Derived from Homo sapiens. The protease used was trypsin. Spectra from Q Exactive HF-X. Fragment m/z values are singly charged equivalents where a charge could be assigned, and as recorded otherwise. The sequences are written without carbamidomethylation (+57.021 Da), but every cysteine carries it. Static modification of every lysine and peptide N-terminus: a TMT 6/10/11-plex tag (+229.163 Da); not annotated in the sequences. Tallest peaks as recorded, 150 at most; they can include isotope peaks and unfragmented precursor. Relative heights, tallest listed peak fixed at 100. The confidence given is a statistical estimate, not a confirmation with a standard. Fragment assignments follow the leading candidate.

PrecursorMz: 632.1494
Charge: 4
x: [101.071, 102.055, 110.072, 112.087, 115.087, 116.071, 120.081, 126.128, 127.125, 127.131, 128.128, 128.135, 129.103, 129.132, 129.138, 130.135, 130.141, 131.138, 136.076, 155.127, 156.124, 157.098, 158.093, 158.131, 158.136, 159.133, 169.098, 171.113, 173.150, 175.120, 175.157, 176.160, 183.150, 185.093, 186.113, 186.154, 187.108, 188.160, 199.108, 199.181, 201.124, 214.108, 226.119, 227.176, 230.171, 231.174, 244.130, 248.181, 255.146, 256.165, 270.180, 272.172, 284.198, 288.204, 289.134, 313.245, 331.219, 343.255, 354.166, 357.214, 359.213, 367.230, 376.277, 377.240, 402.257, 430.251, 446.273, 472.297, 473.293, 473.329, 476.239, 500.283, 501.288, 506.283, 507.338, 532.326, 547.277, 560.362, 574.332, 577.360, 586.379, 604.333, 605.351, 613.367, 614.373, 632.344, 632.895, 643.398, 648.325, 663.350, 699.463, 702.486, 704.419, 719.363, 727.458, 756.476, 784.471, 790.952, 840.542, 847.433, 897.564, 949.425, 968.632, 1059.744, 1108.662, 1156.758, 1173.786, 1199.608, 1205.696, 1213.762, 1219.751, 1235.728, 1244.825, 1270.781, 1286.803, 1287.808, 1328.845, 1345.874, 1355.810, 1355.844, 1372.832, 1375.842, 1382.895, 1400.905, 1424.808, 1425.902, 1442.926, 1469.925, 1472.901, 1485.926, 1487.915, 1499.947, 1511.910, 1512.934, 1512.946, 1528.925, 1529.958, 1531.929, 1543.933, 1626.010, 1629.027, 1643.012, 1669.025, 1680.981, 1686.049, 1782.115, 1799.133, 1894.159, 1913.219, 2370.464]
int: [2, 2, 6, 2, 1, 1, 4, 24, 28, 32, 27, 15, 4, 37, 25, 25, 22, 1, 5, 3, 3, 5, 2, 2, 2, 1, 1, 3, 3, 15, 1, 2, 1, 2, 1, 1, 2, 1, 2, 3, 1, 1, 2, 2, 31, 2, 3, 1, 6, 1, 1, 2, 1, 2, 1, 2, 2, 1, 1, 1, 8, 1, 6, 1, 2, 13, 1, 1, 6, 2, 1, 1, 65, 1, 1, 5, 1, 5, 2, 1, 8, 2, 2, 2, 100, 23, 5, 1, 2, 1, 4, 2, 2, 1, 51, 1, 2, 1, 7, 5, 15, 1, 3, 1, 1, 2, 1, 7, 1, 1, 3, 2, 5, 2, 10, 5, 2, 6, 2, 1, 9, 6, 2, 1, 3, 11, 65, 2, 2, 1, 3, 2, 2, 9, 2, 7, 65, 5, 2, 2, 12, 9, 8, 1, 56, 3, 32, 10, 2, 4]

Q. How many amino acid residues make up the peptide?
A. The peptide is 18 residues long.

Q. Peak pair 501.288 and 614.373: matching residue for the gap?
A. The difference is 113.085, which corresponds to leucine or isoleucine (L/I), residue mass 113.084.

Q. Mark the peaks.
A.
| m/z | ion |
|---|---|
| 614.373 | b4 |
| 1442.926 | y9 |
| 1529.958 | y10 |
| 501.288 | b3 |
| 1686.049 | y12 |
| 727.458 | b5 |
| 129.132 | reporter ion |
| 1799.133 | y13 |
| 127.131 | reporter ion |
| 230.171 | tag ion |
| 127.125 | reporter ion |
| 128.128 | reporter ion |
| 129.138 | reporter ion |
| 130.135 | reporter ion |
| 126.128 | reporter ion |
| 130.141 | reporter ion |
| 128.135 | reporter ion |
| 175.120 | y1 |
| 897.564 | b7 |
| 430.251 | b2 |
| 1629.027 | y11 |
| 1425.902 | y9-17 |
| 1512.934 | y10-17 |
| 359.213 | b1 |
| 586.379 | a4 |
| 1669.025 | y12-17 |
| 840.542 | b6 |
| 1345.874 | y8 |
| 473.293 | a3 |
| 1244.825 | y7 |
| 157.098 | internal GV |
| 129.103 | internal GV-28 |
| 699.463 | a5 |
| 171.113 | internal LG |
| 1782.115 | y13-17 |
| 244.130 | internal GVS |
| 199.181 | internal LI-28 |
| 331.219 | a1 |
| 288.204 | y2 |
| 102.055 | imm. E |
| 231.174 | tag ion iso1 |
| 1328.845 | y8-17 |
| 187.108 | internal VS |
| 185.093 | internal SP |
| 402.257 | a2 |
| 702.486 | y4 |
| 112.087 | imm. R-17 |
| 158.093 | y1-17 |
| 1156.758 | y6-17 |
| 199.108 | internal PT |
| 227.176 | internal LI |
| 226.119 | internal GVS-18 |
| 284.198 | internal ILG |
| 169.098 | internal VS-18 |
| 1059.744 | y5 |
| 270.180 | internal LGV |
| 131.138 | reporter ion |
| 256.165 | internal AAL |
| 756.476 | y10-18(2+) |
| 357.214 | internal LGVS |
| 1173.786 | y6 |

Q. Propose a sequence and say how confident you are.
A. EAALILGVSPTANKGKIR (prob. 0.99)

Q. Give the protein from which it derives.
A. Mitochondrial import inner membrane translocase subunit TIM14 (DNAJC19, Q96DA6), residues 62 to 79.